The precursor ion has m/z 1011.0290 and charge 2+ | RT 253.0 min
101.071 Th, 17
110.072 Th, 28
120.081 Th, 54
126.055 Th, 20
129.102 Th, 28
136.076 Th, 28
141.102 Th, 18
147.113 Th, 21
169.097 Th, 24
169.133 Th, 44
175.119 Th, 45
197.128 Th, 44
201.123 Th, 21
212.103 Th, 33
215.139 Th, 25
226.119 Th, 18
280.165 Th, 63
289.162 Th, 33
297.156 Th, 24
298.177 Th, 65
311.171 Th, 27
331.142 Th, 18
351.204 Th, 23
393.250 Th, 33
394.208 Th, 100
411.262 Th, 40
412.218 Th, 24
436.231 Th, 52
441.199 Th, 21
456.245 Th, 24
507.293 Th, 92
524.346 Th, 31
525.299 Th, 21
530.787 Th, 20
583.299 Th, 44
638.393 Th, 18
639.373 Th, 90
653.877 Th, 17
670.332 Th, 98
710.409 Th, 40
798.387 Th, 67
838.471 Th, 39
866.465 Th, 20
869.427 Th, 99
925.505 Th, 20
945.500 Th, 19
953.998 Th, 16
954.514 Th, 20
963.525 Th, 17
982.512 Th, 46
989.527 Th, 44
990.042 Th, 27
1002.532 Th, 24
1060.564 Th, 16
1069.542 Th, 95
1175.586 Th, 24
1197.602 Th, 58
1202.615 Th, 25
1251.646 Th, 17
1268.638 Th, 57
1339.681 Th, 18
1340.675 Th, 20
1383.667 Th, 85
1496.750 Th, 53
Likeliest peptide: (+43.01)-APVTLLDAQSLAQSFFNR
Confidence: 0.99
Chemical formula: C90H141N25O28
Calculated monoisotopic mass: 2020.0378 Da
Intensity explained: 70%
Bond coverage: 17 of 17
Organism: Homo sapiens
Neutral mass: 2020.043 Da
Peak identities:
101.071 → Q immonium
120.081 → F immonium
169.133 → int(PV-28)
175.119 → y1
197.128 → int(PV)
201.123 → int(VT)
212.103 → b2
215.139 → int(TL)
280.165 → int(PVT-18)
289.162 → y2
298.177 → int(PVT)
311.171 → b3
394.208 → b4-18
411.262 → int(PVTL)
412.218 → b4
436.231 → y3
507.293 → b5-18
524.346 → int(PVTLL)
525.299 → b5
583.299 → y4
638.393 → b6
639.373 → int(PVTLLD)
670.332 → y5
798.387 → y6
869.427 → y7
945.500 → y17-17^2
953.998 → y17^2
982.512 → y8
1069.542 → y9
1197.602 → y10
1268.638 → y11
1383.667 → y12
1496.750 → y13

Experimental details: The sample under study is from Homo sapiens. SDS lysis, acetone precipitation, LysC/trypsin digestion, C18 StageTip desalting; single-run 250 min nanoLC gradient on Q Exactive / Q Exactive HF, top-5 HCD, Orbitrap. Conditions of this sample: material: cell line; strain: KURAMOCHI. Protease: trypsin. The spectra were recorded with HCD fragmentation.